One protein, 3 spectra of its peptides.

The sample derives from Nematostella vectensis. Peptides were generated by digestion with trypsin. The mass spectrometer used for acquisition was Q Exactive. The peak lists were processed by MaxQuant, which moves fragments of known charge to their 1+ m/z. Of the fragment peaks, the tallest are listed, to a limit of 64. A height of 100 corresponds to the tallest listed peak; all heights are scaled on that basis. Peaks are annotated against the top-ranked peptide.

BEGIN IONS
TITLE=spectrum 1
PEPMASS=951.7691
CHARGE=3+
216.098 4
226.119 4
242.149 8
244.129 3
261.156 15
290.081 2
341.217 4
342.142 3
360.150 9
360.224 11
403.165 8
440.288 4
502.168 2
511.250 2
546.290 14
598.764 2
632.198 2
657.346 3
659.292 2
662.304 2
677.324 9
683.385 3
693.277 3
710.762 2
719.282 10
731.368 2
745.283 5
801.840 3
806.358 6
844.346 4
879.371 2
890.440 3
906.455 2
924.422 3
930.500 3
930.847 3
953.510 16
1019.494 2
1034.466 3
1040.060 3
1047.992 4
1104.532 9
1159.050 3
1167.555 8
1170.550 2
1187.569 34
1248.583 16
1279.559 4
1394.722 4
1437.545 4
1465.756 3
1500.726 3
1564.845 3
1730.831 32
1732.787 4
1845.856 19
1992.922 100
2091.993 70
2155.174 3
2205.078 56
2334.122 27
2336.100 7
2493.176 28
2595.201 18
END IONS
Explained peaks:
mz,ion
261.156,y2 +NK
360.224,y3 +V
546.290,y5 +GE
677.324,y6 +M
890.440,y8 +NV
1187.569,y11 +PAE
1730.831,y15
1845.856,y16 +D
1992.922,y17 +F
2091.993,y18 +V
2205.078,y19 +L
2334.122,y20 +E
1167.555,y20++
2595.201,y22 +TC[Carbamidomethyl]
360.150,b4
244.129,y2-NH3
1170.550,y11-NH3
1159.050,y20-NH3++
342.142,b4-H2O
502.168,b5-H2O
632.198,b6-NH3
745.283,b7-NH3
844.346,b8-NH3
216.098,int(NT)
290.081,int(C[Carbamidomethyl]E)
403.165,int(C[Carbamidomethyl]EL)
511.250,int(PAENV)
What it could be:
1. GSNTC[Carbamidomethyl]ELVFDNC[Carbamidomethyl]RIPAENVMGEVNK (confidence 99%)

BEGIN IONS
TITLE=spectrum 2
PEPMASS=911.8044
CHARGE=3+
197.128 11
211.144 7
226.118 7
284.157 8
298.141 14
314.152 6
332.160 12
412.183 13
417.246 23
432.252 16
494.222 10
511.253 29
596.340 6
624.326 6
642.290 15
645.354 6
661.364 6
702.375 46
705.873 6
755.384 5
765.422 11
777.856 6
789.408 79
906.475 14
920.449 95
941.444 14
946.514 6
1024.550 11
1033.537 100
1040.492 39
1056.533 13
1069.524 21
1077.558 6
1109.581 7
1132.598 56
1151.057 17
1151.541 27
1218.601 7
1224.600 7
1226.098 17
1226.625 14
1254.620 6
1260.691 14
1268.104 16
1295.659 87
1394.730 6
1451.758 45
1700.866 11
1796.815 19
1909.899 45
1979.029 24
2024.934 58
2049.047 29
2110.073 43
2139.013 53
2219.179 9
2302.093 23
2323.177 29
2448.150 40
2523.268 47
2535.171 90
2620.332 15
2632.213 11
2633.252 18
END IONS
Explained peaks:
mz,ion
417.246,y3 +IER
645.354,y5 +LD
702.375,y6 +G
789.408,y7 +S
920.449,y8 +M
1033.537,y9 +L
1132.598,y10 +V
1295.659,y11 +Y
1394.730,y12 +V
1451.758,y13 +G
1979.029,y18
2110.073,y19 +M
2323.177,y21 +NV
1226.625,y22++ +E
2523.268,y23 +A
2620.332,y24 +P
211.144,b2 +IP
624.326,b6
755.384,b7 +M
941.444,b9 +GE
1040.492,b10 +V
1700.866,b16
596.340,a6
298.141,int(PAE)
412.183,int(PAEN)
511.253,int(PAENV)
642.290,int(PAENVM)
What it could be:
1. IPAENVMGEVNKGVYVLMSGLDIER (confidence 99%)

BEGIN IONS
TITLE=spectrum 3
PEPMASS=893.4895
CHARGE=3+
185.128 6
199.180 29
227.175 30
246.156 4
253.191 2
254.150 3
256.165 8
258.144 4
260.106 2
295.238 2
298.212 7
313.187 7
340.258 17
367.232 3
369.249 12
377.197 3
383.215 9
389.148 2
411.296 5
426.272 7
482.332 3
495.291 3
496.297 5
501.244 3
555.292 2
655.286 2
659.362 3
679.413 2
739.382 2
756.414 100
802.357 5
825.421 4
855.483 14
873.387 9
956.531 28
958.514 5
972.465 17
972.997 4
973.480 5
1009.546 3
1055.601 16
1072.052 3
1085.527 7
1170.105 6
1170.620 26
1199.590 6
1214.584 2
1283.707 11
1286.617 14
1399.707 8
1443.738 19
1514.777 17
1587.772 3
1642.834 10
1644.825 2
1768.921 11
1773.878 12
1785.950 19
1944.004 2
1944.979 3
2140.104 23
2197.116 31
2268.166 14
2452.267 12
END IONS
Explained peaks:
mz,ion
246.156,y2 +AR
383.215,y3 +H
496.297,y4 +L
659.362,y5 +Y
756.414,y6 +P
855.483,y7 +V
956.531,y8 +T
1055.601,y9 +V
1170.620,y10 +D
1283.707,y11 +L
1443.738,y12 +C[Carbamidomethyl]
1514.777,y13 +A
1642.834,y14 +Q
1773.878,y15 +M
2140.104,y19
2197.116,y20 +G
2268.166,y21 +A
1170.105,y22++ +A
2452.267,y23 +L
227.175,b2 +LI
340.258,b3 +L
411.296,b4 +A
482.332,b5 +A
739.382,y6-NH3
199.180,a2
185.128,int(LA)
254.150,int(GPV)
256.165,int(LAA)
260.106,int(MQ)
298.212,int(ILA)
313.187,int(LAAG)
367.232,int(PVGL)
369.249,int(ILAA)
389.148,int(C[Carbamidomethyl]LD)
What it could be:
1. LILAAGPVGLMQAC[Carbamidomethyl]LDVTVPYLHAR (confidence 99%)

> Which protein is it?
Isovaleryl-CoA dehydrogenase, mitochondrial (NEMVEDRAFT_v1g194219, A7SWC2).

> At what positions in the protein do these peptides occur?
GSNTCELVFDNCRIPAENVMGEVNK (246-270), IPAENVMGEVNKGVYVLMSGLDIER (259-283), LILAAGPVGLMQACLDVTVPYLHAR (284-308).

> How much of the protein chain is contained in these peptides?
63 of its 422 residues (15%).